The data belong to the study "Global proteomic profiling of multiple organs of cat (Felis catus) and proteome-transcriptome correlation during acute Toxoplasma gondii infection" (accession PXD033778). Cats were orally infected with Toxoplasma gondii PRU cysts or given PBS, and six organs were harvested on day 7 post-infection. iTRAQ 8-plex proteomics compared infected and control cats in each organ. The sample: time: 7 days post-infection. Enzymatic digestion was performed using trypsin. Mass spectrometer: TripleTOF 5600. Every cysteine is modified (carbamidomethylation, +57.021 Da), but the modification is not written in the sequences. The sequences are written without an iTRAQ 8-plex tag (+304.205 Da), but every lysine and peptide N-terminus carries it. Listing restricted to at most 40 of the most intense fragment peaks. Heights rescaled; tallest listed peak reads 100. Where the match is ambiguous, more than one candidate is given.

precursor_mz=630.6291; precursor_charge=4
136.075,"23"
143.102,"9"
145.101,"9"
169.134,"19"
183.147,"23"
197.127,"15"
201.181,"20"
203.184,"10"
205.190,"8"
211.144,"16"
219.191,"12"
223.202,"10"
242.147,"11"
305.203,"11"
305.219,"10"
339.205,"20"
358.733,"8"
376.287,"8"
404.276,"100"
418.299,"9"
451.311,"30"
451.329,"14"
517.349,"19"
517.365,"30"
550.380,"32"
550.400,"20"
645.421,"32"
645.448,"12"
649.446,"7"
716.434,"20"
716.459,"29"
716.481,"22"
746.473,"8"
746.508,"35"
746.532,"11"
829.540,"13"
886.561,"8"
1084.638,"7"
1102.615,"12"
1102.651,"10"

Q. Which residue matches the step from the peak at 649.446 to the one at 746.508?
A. With a residue mass of 97.053, proline (P) matches the gap of 97.062.

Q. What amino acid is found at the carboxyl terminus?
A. That is lysine (K).

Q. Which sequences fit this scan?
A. VLQALGSEPIQYAVPVVK
Conf.: secure
Other contenders: -

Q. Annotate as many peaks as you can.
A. 136.08 is Imm-Y, 169.13 is VP-CO internal, 183.15 is PI-CO internal, 197.13 is VP internal, 211.14 is PI internal, 242.15 is LQ internal, 376.29 is a1, 404.28 is b1, 451.31 is y1, 517.37 is b2, 550.38 is y2, 645.42 is b3, 649.45 is y3, 716.46 is b4, 746.51 is y4, 829.54 is b5, 886.56 is b6, 1084.64 is b8-H2O, 1102.65 is b8

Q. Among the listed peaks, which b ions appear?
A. b1, b2, b3, b4, b5, b6 and b8.

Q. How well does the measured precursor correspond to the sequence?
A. Referenced to the computed m/z of 630.6319, the error is -4.4 ppm.

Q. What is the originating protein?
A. Myosin IC (MYO1C, A0ABI8ALD7), residues 918 to 935.